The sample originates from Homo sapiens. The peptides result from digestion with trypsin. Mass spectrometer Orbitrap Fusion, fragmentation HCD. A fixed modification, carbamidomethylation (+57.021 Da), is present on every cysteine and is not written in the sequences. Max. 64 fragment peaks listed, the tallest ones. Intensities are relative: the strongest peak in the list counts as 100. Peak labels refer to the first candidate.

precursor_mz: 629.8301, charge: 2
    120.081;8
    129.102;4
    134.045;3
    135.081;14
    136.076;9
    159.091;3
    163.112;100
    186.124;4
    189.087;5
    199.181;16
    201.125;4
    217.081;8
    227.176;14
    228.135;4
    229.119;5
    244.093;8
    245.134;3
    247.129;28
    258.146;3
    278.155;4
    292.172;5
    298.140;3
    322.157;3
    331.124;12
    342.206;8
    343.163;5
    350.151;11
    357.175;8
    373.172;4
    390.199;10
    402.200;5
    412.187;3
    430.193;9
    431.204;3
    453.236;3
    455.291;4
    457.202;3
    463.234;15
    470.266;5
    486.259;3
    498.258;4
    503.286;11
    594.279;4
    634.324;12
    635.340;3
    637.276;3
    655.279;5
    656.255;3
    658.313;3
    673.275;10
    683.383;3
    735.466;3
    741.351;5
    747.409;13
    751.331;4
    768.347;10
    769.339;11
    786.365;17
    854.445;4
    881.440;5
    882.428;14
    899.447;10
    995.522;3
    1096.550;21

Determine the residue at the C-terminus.
D, that is, aspartate.

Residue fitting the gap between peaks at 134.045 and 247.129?
A residue mass of 113.084, that of leucine or isoleucine (L/I), matches the observed gap of 113.084.

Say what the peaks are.
y1 +D = 134.045; y2 +L = 247.129; b2 +SE = 217.081; b3 +N = 331.124; b4 +V = 430.193; b6 +QD = 673.275; b7 +L = 786.365; b8 +L = 899.447; y2-18 = 229.119; y3-18 = 342.206; y4-18 = 455.291; b4-18 = 412.187; b6-17 = 656.255; b7-18 = 768.347; b7-17 = 769.339; b8-18 = 881.440; b8-17 = 882.428; a2 = 189.087; a4 = 402.200; int ENV = 343.163; int QDL = 357.175; int NVQD = 457.202

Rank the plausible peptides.
SENVQDLLLLD
Assignment confidence: firm, 99%

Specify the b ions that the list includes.
b2, b3, b4, b6, b7 and b8.